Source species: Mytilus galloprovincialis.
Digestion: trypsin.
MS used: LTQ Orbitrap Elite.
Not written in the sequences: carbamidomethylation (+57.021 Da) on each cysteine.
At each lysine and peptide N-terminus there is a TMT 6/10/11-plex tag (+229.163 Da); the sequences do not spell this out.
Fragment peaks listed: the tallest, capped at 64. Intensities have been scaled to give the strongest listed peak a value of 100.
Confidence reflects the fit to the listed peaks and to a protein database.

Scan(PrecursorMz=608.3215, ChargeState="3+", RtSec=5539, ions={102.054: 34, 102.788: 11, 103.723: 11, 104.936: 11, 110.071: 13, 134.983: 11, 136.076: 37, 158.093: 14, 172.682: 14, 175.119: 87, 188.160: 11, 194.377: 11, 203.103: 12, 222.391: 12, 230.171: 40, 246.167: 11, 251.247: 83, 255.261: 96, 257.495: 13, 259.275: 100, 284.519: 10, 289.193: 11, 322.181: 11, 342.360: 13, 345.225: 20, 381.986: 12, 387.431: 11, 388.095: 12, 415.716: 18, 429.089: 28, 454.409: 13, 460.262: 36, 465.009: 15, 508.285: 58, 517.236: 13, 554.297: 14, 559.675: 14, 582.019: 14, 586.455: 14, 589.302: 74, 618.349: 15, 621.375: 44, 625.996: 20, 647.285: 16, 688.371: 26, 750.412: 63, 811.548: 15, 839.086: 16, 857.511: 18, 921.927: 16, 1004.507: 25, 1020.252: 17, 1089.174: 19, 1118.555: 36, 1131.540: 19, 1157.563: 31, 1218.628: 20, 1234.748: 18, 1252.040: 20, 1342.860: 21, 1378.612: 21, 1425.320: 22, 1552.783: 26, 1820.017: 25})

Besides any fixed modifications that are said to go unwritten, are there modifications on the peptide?
No.

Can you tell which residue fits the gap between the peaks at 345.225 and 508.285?
Between the peaks lies a gap of 163.060, matching tyrosine (Y), for which the residue mass is 163.063.

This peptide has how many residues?
Its length is 13 residues.

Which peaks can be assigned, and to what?
y1 at 175.119, b3 at 589.302, y6 at 750.412, y4 at 508.285, y5 at 621.375, whole tag at 230.171, imm(Y) at 136.076, b2 at 460.262, y9-17 at 1118.555, imm(E) at 102.054, b4 at 688.371, y8-17 at 1004.507, y3 at 345.225, y1-17 at 158.093

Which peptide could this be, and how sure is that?
TEEVNDREIYGLR
Conf.: high

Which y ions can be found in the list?
y1, y3, y4, y5 and y6.

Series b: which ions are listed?
b2, b3 and b4.